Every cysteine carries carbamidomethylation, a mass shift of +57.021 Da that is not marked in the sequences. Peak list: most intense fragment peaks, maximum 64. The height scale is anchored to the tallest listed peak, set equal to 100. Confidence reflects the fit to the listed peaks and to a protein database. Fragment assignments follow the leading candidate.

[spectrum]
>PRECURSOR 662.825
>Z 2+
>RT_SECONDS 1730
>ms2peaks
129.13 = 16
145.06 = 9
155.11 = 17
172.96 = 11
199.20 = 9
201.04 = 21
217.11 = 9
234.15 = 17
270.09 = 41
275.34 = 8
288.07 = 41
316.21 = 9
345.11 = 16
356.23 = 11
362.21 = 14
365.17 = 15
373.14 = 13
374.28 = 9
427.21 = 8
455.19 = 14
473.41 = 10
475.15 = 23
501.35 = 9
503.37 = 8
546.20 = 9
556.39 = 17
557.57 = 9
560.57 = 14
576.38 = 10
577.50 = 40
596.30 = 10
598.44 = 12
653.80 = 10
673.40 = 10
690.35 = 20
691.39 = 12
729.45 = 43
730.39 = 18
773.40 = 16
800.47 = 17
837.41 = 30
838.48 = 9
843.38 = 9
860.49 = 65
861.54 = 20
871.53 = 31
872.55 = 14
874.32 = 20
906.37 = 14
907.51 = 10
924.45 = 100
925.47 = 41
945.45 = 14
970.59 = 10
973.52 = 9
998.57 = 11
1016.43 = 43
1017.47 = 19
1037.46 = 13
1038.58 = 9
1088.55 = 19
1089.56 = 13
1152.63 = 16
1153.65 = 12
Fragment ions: 234.15 is y2, 362.21 is y3, 475.15 is y4, 576.38 is y5, 690.35 is y6, 837.41 is y7, 924.45 is y8, 1037.46 is y9, 1152.63 is y10, 172.96 is b2, 288.07 is b3, 129.13 is y1-18, 217.11 is y2-17, 673.40 is y6-17, 155.11 is b2-18, 270.09 is b3-18, 945.45 is b9-18, 145.06 is a2, 373.14 is a4, 653.80 is p-18^2+, 691.39 is y6 iso1, 838.48 is y7 iso1, 925.47 is y8 iso1, 1038.58 is y9 iso1, 1153.65 is y10 iso1
Rank 1: ATDISM[Oxidation]NTIQSK (firm)
Mods: oxidation on M6; Molecular formula: C53H93N15O22S; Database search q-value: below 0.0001; Residues whose order the peaks leave open: A1-T2, S11-K12

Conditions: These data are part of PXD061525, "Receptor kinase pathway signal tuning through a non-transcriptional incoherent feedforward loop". Taxon: Arabidopsis thaliana. Experimental condition: treatment: CLE45 peptide; material: roots; dose: 20 nM; time: 3 h treatment; extract: anti-GFP immunoprecipitate, gel lane 15-250 kDa. The enzyme used for digestion was trypsin. The mass spectrometer was Orbitrap Fusion. Fragment m/z values are accurate only to about 0.5.